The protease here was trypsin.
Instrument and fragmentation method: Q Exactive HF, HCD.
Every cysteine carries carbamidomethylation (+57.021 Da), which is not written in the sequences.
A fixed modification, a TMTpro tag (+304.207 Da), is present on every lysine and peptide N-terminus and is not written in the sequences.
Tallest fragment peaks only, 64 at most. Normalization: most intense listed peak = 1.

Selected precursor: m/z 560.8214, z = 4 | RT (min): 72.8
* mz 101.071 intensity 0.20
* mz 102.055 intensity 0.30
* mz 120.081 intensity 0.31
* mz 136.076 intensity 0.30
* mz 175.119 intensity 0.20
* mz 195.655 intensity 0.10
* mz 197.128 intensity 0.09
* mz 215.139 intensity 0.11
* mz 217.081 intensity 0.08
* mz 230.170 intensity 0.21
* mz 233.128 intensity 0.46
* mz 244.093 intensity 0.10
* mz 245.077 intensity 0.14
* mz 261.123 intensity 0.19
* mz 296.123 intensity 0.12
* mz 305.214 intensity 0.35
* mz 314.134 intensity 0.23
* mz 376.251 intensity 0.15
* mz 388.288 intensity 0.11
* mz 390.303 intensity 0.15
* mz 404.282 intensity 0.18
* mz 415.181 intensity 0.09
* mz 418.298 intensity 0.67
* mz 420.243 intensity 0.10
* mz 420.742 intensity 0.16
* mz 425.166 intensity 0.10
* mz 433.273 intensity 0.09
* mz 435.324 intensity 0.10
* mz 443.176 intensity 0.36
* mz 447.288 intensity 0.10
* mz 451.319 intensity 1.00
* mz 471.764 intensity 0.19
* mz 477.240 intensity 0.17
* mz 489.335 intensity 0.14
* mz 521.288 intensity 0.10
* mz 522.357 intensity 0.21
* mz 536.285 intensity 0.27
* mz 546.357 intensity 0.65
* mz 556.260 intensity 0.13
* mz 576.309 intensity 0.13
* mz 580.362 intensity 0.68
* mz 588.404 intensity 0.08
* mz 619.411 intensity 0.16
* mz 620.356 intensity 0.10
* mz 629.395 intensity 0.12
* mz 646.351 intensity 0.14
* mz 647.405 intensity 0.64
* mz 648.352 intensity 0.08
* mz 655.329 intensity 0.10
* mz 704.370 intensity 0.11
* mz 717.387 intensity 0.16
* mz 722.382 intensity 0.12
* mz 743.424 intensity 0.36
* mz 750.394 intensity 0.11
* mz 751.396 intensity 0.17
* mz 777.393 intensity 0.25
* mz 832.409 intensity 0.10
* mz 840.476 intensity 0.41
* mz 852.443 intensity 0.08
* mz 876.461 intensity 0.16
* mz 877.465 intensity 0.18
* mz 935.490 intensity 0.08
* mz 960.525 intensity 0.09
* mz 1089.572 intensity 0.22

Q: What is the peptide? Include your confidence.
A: IQTPTDEIVVPYEK
ID confidence: confident, 99%
Next best: none close

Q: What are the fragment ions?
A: Q immonium 101.071; E immonium 102.055; Y immonium 136.076; internal VP 197.128; internal TD 217.081; internal PY-CO 233.128; internal DE 245.077; internal PY 261.123; internal PTD-H2O 296.123; whole tag 305.214; internal PTD 314.134; a1 390.303; internal TPTD 415.181; b1 418.298; y4++ 420.742; internal PTDE 443.176; y1 451.319; b2 546.357; internal PTDEI 556.260; y2 580.362; a3 619.411; b3-H2O 629.395; b3 647.405; internal PTDEIV 655.329; y3 743.424; y4 840.476; b6 960.525; b7 1089.572

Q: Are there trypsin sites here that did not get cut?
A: None were missed.